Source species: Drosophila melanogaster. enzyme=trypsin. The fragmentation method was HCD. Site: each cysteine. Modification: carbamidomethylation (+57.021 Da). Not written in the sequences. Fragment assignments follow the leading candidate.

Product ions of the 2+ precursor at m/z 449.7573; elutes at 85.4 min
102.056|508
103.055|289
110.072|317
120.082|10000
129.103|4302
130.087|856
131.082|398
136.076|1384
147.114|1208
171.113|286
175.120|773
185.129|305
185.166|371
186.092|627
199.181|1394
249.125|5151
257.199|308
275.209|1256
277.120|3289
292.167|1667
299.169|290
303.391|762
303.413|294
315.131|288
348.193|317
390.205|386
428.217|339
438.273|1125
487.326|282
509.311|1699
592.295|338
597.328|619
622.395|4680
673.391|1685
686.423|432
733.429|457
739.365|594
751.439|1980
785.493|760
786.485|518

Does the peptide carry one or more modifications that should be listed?
No, nothing to report.

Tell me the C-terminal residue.
Lysine, symbol K.

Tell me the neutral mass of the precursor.
Computed: 897.500 Da. Method: (m/z − 1.00728) × 2.

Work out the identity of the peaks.
147.114 (y1 +K) | 275.209 (y2 +K) | 438.273 (y3 +Y) | 509.311 (y4 +A) | 622.395 (y5 +L) | 751.439 (y6 +E) | 277.120 (b2 +FE) | 390.205 (b3 +L) | 129.103 (y1-H2O) | 130.087 (y1-NH3) | 257.199 (y2-H2O) | 733.429 (y6-H2O) | 249.125 (a2) | 185.129 (LA internal) | 292.167 (YK internal) | 348.193 (LAY internal) | 102.056 (imm E) | 120.082 (imm F) | 136.076 (imm Y)

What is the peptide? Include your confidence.
FELAYKK
Match confidence: almost certain, 99%

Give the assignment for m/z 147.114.
Ion y1 is the peak at m/z 147.114: the last residue (K), charge 1+.